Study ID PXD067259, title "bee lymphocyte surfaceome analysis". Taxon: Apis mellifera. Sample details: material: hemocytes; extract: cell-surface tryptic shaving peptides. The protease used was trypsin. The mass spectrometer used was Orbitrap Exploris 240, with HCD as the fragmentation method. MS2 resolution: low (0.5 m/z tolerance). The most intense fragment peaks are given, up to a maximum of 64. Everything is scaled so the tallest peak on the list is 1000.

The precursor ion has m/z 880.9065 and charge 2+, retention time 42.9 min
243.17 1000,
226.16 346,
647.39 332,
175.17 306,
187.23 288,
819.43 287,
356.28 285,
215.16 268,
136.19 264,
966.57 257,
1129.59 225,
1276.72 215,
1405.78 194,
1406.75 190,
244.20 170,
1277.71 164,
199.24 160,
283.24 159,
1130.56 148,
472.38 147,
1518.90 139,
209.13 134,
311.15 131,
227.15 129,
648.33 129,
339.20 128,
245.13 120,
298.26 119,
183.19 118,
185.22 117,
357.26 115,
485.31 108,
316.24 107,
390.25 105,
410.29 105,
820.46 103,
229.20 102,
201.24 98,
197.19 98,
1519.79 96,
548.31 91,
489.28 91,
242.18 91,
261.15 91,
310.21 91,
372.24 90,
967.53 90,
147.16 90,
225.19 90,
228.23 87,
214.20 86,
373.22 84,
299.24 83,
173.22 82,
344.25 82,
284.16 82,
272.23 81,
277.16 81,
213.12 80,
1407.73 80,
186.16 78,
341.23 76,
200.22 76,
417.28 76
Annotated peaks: y1 = 175.17, y4 = 548.31, y5 = 647.39, y7 = 819.43, y7++ = 410.29, y8 = 966.57, y9 = 1129.59, y10 = 1276.72, y11 = 1405.78, y12 = 1518.90, b2 = 243.17, b3 = 356.28, b4 = 485.31, y3-NH3 = 417.28, b2-H2O = 225.19, b2-NH3 = 226.16, b3-NH3 = 339.20, a2 = 215.16, imm. Y = 136.19, y5 M+1 = 648.33, y7 M+1 = 820.46, y8 M+1 = 967.53, y9 M+1 = 1130.56, y10 M+1 = 1277.71, y11 M+1 = 1406.75, y12 M+1 = 1519.79
Peptide call: NQIEFYFGDVNMQR
Posterior probability: 99%
Runners-up: none
PTMs: none
Monoisotopic mass: 1759.7988 Da
Error: -0.2 ppm
Matched intensity: 58%
Measured neutral mass: 1759.798 Da
Order not fixed by the main ion series: N1-Q2, G8-D9, N11-Q13